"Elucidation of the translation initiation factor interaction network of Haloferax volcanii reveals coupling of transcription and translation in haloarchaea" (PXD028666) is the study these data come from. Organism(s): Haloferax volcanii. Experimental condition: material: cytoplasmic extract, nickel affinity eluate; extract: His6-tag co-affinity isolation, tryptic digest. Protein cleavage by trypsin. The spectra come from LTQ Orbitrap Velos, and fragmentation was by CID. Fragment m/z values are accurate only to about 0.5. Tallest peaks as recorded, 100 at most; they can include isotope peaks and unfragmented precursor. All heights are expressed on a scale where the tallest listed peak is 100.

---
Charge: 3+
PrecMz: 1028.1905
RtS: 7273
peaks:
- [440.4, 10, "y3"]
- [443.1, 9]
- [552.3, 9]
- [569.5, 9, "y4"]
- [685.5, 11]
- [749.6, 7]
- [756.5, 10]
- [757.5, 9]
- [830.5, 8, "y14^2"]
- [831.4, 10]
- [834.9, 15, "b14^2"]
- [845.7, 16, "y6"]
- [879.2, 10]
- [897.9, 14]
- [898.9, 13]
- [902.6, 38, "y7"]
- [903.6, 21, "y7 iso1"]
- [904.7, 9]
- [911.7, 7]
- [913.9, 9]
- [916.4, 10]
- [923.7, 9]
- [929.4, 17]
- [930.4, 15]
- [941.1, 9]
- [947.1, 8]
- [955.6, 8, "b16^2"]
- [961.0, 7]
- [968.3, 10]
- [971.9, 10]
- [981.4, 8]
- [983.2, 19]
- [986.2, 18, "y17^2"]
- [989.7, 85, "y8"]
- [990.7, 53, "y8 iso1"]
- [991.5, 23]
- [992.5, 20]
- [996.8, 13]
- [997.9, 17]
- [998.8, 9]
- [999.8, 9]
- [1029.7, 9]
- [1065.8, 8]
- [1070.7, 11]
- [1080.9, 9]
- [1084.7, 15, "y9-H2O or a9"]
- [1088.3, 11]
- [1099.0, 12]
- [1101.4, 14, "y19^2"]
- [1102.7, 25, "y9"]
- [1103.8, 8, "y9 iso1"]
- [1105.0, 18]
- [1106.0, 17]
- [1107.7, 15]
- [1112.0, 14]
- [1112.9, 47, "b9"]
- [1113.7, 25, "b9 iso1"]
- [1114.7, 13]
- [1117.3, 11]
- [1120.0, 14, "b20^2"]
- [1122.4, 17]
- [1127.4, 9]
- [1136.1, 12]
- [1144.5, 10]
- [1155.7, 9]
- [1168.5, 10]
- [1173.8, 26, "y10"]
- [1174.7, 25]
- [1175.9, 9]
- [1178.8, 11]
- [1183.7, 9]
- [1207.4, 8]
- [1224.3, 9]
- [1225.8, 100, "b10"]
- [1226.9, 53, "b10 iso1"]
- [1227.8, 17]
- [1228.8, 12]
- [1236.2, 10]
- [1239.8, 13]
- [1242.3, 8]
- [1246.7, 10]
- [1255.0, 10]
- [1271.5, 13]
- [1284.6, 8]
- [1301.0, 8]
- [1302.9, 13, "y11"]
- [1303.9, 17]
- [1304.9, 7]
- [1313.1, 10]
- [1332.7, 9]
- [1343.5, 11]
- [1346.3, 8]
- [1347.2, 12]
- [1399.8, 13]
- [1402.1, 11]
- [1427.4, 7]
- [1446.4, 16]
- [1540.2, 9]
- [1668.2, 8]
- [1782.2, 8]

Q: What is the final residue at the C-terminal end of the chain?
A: R (arginine).

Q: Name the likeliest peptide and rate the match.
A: ILEQELRDDIPTDELEALSGYLEKHR (99%)

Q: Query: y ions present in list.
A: y3, y4, y6, y7, y8, y9, y10, y11, y14, y17 and y19.

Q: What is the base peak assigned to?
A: That's b10 at m/z 1225.8, in other words the first 10 residues (ILEQELRDDI), charge 1+.

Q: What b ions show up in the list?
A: b9, b10, b14, b16 and b20.

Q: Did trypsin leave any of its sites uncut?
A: 2, namely after R7 and K24.